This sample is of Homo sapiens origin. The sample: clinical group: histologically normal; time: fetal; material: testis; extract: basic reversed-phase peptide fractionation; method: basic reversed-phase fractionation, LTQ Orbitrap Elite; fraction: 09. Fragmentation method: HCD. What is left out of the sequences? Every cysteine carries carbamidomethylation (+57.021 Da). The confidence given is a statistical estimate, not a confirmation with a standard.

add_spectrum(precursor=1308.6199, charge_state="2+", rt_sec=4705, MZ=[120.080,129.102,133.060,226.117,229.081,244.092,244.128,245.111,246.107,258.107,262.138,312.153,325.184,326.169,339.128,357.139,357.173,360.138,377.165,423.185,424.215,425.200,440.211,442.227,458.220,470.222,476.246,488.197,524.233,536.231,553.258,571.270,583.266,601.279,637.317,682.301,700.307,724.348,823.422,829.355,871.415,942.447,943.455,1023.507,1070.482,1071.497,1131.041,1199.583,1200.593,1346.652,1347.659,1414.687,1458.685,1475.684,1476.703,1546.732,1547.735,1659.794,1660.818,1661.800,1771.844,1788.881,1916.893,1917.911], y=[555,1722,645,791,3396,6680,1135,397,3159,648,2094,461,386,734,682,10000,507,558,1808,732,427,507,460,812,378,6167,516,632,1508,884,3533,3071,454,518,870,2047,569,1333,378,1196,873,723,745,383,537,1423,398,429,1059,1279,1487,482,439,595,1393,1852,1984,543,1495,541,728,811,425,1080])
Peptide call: [Acetyl]-ADQLTEEQIAEFKEAFSLFDKD, 0.99
Formula: C117H174N26O42
Calculated monoisotopic mass: 2615.2279 Da
Mass error: -1.0 ppm
Share of listed intensity explained: 75%
Bonds covered: 18 of 21
Measured neutral mass: 2615.225 Da
Residues the ladder does not order: A1-D2, Q8-I9, K21-D22
Assignments: 357.139: b3, 244.092: internal-DQ, 470.222: b4, 553.258: b5-18, 229.081: b2, 571.270: b5, 262.138: y2, 682.301: b6-18, 1547.735: y13 M+1, 1546.732: y13, 377.165: y3, 524.233: y4, 1347.659: y11 M+1, 1071.497: y9, 724.348: y6, 1346.652: y11, 829.355: b7, 244.128: y2-18, 871.415: y7, 637.317: y5, 442.227: a4, 943.455: y8 M+1, 942.447: y8, 339.128: b3-18, 258.107: internal-EQ, 488.197: internal-TEEQ, 1475.684: y12, 700.307: b6, 360.138: y3-17, 120.080: imm(F), 1070.482: b9, 476.246: internal-AEFK, 357.173: internal-DQL, 1458.685: y12-17, 1199.583: y10, 1916.893: y16, 245.111: y2-17, 458.220: internal-DQLT